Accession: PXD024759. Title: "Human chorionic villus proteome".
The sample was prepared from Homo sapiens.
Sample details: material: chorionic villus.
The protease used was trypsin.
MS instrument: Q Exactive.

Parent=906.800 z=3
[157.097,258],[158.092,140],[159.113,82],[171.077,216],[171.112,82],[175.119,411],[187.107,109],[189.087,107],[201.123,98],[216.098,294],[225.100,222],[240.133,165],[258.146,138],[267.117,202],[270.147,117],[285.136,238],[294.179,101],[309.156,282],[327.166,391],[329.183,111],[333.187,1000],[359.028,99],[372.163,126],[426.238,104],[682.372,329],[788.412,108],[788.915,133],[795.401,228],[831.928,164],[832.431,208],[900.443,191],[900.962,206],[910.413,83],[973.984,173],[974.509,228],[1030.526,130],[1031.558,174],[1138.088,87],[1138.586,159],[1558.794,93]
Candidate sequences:
- GVTSVSQIFHSPDLAIRDTFVN(+0.98)ASR	almost certain, 98%
Calculated mass: 2717.3773 Da
Intensity explained: 79%
Source protein: Plasma protease C1 inhibitor (SERPING1, P05155)
Taxon: Homo sapiens
Measured neutral mass: 2717.378 Da
Assigned peaks: 333.187 y(3)+; 175.119 y(1)+; 327.166 b(4)-H2O+; 682.372 y(12)++; 216.098 y(4)-NH3++; 157.097 b(2)+; 285.136 int(FH); 795.401 y(7)+; 225.100 int(HS); 171.077 int(TS-H2O); 832.431 y(15)++ iso1; 900.443 y(16)++; 973.984 y(17)++; 240.133 b(3)-H2O+; 831.928 y(15)++; 1138.586 y(20)++ iso1; 158.092 y(1)-NH3+; 258.146 b(3)+; 788.915 y(14)++ iso1; 1030.526 y(18)++; 329.183 int(SQI); 187.107 int(SV); 788.412 y(14)++; 189.087 int(TS); 426.238 b(5)-H2O+; 201.123 int(VT); 1558.794 y(14)-NH3+; 1138.088 y(20)++; 910.413 y(8)+; 159.113 int(SV-CO)